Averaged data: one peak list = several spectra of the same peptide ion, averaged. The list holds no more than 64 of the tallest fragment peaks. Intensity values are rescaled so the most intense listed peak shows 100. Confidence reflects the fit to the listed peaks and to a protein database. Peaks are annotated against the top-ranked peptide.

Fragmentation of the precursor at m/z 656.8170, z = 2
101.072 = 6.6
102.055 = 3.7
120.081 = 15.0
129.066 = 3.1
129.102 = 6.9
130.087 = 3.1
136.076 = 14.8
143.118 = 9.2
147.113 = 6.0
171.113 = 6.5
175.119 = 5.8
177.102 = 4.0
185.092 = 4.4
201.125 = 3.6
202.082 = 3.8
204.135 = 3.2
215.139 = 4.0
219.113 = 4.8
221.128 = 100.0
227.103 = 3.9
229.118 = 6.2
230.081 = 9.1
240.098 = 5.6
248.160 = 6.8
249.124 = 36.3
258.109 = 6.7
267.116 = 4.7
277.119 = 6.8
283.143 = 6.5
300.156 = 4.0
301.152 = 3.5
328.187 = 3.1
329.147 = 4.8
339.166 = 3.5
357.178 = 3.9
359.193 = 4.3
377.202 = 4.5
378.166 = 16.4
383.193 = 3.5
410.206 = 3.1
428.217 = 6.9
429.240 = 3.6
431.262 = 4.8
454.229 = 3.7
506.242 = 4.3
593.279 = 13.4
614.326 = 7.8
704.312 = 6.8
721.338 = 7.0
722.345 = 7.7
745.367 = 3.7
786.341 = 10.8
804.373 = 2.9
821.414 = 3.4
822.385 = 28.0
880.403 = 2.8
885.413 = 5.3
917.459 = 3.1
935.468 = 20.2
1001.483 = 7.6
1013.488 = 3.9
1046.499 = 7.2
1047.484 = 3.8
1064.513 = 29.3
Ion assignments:
101.072	immonium Q
102.055	immonium E
120.081	immonium F
129.102	y1-H2O
130.087	y1-NH3
147.113	y1
215.139	int. LT
221.128	a2
248.160	y2
249.124	b2
277.119	int. FE
359.193	y3-H2O
377.202	y3
378.166	b3
506.242	y4
593.279	y5
704.312	y6-NH3
721.338	y6
804.373	y7-H2O
822.385	y7
917.459	y8-H2O
935.468	y8
1046.499	y9-H2O
1064.513	y9
First choice: TFELTQSEETK 0.99
Chemical formula: C56H89N13O23
Share of listed intensity explained: 62%
Bonds covered: 9 of 10
Protein: Putative glucose-6-phosphate 1-epimerase (yeaD, P39173)

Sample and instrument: The sample was taken from Escherichia coli. Ion dissociation was performed by HCD.